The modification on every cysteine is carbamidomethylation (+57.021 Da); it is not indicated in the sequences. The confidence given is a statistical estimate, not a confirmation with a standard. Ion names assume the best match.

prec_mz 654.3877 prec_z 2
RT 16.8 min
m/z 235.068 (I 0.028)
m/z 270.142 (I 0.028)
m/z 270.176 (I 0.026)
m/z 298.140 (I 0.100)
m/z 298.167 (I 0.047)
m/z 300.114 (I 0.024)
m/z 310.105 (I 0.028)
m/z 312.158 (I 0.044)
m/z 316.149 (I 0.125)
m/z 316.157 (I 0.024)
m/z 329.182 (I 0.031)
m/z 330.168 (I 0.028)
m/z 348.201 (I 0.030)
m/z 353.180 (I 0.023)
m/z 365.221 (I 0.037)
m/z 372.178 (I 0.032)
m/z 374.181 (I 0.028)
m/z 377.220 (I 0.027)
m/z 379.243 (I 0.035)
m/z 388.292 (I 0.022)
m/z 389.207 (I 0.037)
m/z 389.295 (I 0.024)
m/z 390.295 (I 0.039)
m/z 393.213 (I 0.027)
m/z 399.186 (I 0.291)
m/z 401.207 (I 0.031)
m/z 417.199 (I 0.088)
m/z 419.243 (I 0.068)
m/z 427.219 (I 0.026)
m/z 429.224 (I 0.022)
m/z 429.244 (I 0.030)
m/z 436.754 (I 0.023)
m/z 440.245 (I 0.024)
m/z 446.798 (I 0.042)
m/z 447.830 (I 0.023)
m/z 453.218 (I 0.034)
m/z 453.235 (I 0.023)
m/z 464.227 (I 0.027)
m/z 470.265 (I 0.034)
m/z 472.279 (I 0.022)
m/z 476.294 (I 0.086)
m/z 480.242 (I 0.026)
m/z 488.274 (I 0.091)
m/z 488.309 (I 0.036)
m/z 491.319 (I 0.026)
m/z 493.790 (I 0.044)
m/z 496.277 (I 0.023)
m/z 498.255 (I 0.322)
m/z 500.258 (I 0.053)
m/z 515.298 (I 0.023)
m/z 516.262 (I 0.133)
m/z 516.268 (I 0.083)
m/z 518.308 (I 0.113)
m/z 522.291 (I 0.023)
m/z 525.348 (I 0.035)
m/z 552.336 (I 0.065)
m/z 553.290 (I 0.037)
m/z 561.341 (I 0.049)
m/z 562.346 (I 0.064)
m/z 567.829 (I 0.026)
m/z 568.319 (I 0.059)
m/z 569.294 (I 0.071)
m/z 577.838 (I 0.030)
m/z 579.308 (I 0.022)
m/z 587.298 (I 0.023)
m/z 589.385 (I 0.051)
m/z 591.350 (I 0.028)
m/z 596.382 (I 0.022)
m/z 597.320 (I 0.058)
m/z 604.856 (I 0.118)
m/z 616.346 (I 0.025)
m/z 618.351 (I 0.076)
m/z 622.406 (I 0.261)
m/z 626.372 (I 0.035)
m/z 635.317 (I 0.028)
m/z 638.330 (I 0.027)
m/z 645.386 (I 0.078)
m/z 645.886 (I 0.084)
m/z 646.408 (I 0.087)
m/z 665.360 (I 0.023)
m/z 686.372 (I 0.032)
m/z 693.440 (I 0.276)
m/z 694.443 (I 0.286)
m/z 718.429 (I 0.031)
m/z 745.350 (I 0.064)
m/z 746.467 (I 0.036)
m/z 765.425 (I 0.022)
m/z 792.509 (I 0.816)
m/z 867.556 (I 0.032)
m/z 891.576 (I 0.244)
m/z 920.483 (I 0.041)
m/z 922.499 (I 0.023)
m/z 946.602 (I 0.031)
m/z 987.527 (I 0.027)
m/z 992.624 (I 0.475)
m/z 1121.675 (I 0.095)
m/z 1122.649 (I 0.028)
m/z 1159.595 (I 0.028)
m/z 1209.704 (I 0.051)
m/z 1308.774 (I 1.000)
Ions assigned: y3 388.29; y4 525.35; y5 622.41; y6 693.44; y7 792.51; y8 891.58; y9 992.62; y10 1121.68; y10++ 561.34; y11++ 604.86; b3 316.15; b4 417.20; b5 516.27; b7 686.37; b9 920.48; y9-NH3++ 488.31; y10-H2O++ 552.34; b3-H2O 298.14; b4-H2O 399.19; b5-H2O 498.26; b6-H2O 597.32; b8-H2O 765.43; a5 488.27; precursor-H2O++ 645.39; internal ETV 330.17; internal PHL 348.20; internal HLK 379.24; internal APHL 419.24; precursor-H2O++ 13C 645.89
Assignment: VSETVVAPHLKK (99%)
Modifications: none
Chemical formula: C59H102N16O17
Monoisotopic mass: 1306.7609 Da
Precursor mass error: -0.0 ppm
Intensity explained: 51%
Bonds covered: 9 of 11
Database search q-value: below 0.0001
Species: Brucella abortus

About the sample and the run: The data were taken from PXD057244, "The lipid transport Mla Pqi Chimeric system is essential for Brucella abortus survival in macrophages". Organism: Brucella abortus. Recorded for this sample: material: cell lysate; extract: Strep-tag affinity pull-down of MpcA (MagStrep XT beads). The digesting enzyme was trypsin. The mass spectrometer was timsTOF Pro.